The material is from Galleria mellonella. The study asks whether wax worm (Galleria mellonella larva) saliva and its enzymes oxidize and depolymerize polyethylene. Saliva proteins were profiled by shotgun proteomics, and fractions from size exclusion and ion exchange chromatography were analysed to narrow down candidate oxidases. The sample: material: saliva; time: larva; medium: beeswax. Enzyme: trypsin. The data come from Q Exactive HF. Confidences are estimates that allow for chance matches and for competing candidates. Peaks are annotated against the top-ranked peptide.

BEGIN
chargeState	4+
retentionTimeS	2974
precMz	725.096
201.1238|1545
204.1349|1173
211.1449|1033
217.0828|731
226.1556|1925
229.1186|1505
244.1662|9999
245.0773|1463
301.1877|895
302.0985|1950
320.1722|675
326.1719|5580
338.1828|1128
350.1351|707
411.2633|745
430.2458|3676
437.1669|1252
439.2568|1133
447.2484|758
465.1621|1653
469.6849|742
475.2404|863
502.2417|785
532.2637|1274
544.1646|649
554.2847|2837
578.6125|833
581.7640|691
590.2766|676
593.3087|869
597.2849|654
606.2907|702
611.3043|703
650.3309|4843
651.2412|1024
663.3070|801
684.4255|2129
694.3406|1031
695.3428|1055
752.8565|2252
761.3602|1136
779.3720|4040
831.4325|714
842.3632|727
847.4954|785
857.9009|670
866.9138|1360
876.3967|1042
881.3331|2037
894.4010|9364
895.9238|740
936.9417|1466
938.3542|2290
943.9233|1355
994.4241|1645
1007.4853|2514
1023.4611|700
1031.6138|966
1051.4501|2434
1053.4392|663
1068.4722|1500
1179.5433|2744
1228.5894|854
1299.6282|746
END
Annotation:
244.1662	y2
430.2458	y3
593.3087	y4
650.3309	y5
779.3720	y6
894.4010	y7
1007.4853	y8
201.1238	b2
338.1828	b3
532.2637	b4
663.3070	b5
938.3542	b7
469.6849	b7²⁺
1051.4501	b8
1179.5433	b9
590.2766	b9²⁺
695.3428	b11²⁺
752.8565	b12²⁺
502.2417	b12³⁺
866.9138	b14²⁺
597.2849	b15³⁺
226.1556	y2-H2O
761.3602	y6-H2O
876.3967	y7-H2O
320.1722	b3-H2O
581.7640	b9-NH3²⁺
857.9009	b14-H2O²⁺
936.9417	b16-H2O²⁺
211.1449	int PL
217.0828	int DE-CO
229.1186	int DL
245.0773	int DE
302.0985	int DEG
326.1719	int PLD
350.1351	int EGY
439.2568	int PLDL
465.1621	int DEGY
554.2847	int PLDLD
611.3043	int PLDLDG
Peptide: LSHH(cam)MC(cam)DLKPLDLDGTLDEGYWPK [toss-up, 50%]; or LSHHM(cam)C(cam)DLKPLDLDGTLDEGYWPK [long shot, 10%]; or LSHHMC(cam)D(cam)LKPLDLDGTLDEGYWPK [long shot, 5%]
Observed mass: 2896.355 Da